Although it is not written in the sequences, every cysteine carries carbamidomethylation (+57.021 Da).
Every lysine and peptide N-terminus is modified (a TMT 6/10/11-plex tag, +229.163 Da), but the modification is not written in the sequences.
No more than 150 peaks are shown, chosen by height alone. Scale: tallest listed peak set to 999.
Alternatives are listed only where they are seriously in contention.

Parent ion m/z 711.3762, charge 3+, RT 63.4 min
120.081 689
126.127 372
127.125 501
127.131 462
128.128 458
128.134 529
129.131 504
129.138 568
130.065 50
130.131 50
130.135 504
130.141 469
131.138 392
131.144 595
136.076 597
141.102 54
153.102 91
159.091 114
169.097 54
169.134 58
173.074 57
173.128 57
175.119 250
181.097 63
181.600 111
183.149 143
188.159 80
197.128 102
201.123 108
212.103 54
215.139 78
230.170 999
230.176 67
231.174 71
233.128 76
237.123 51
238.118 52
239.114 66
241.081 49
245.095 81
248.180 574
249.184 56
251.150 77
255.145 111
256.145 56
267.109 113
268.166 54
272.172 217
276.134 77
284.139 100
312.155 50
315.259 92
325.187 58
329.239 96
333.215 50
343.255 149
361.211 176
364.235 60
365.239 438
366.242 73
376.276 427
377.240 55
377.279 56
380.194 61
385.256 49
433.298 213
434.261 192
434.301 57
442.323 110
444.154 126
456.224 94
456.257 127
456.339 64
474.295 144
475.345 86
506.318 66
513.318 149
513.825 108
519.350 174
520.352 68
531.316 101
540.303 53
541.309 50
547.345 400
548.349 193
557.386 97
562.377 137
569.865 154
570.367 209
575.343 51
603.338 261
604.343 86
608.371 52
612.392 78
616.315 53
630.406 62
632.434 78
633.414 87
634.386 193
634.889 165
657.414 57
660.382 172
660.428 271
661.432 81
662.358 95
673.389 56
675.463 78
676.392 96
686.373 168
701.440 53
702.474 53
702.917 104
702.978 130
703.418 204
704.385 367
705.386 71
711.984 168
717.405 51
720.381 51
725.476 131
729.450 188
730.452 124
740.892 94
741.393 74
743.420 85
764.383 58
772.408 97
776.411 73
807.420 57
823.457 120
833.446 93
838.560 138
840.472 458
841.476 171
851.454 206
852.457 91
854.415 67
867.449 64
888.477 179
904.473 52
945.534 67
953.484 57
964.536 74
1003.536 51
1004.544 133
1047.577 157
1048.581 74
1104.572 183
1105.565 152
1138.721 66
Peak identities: 175.12: y1 +R, 272.17: y2 +P, 385.26: y3 +I, 513.32: y4 +Q, 660.38: y5 +F, 807.42: y6 +M[+15.9949], 904.47: y7 +P, 361.21: b1 +M, 474.30: b2 +L, 603.34: b3 +E, 704.39: b4 +T, 851.45: b5 +F, 964.54: b6 +L, 255.15: y2-NH3, 743.42: y6-CH4SO, 840.47: y7-CH4SO, 1003.54: y8-CH4SO, 686.37: b4-H2O, 833.45: b5-H2O, 1047.58: b7-H2O, 333.22: a1, 575.34: a3, 676.39: a4, 823.46: a5, 120.08: immonium F, 136.08: immonium Y, 230.17: whole tag, 126.13: reporter ion, 127.13: reporter ion, 127.13: reporter ion, 128.13: reporter ion, 128.13: reporter ion, 129.13: reporter ion, 129.14: reporter ion, 130.13: reporter ion, 130.14: reporter ion, 130.14: reporter ion, 131.14: reporter ion, 131.14: reporter ion, 231.17: whole tag M+1, 604.34: b3 M+1, 705.39: b4 M+1, 841.48: y7-CH4SO M+1, 852.46: b5 M+1, 1048.58: b7-H2O M+1
Sequence: MLETFLTYPM[+15.9949]FQIPR
Estimated confidence: very high
Chemical formula: C97[13C]4H155N20[15N]O25S2 | Error: +0.9 ppm | Explained intensity: 51% | Bonds covered: 13 of 14 | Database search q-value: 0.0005 | Precursor neutral mass: 2131.107 Da

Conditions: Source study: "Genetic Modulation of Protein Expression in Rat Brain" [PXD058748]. The origin of the sample is Rattus norvegicus. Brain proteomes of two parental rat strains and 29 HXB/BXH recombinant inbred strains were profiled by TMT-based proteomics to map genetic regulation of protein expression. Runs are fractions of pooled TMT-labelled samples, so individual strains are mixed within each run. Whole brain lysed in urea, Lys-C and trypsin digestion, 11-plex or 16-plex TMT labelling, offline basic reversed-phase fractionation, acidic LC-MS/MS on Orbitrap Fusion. Experimental condition: material: whole brain. The digesting enzyme was trypsin. Acquired on Orbitrap Fusion with HCD.